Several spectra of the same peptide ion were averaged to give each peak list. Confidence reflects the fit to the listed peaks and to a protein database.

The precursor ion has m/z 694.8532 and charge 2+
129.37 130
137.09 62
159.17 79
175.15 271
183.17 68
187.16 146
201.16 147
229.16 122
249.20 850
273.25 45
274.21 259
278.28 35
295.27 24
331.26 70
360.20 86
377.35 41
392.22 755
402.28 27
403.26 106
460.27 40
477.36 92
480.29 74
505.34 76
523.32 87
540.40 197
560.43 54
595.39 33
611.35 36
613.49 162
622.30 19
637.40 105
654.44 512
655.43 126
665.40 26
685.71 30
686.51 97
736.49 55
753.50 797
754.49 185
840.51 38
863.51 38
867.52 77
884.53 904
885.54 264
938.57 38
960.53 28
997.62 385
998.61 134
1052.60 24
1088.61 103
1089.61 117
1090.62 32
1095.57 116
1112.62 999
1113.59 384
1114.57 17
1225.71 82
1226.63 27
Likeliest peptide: YLDLMVNHEVR
Conf.: 99%
Theoretical neutral mass: 1387.6918 Da
Peak labels: y1 175.15 | y2 274.21 | y3 403.26 | y4 540.40 | y5 654.44 | y6 753.50 | y6^2+ 377.35 | y7 884.53 | y8 997.62 | y9 1112.62 | y10 1225.71 | y10^2+ 613.49 | b3 392.22 | b4 505.34 | y4-NH3 523.32 | y5-NH3 637.40 | y6-NH3 736.49 | y7-NH3 867.52 | y9-NH3 1095.57 | a2 249.20 | a4 477.36 | y5 M+1 655.43 | y6 M+1 754.49 | y7 M+1 885.54 | y8 M+1 998.61 | y9 M+1 1113.59 | y10 M+1 1226.63

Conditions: Sampled organism(s): Zea mays. Fragmentation was carried out by HCD. MS2 resolution: low (0.5 m/z tolerance).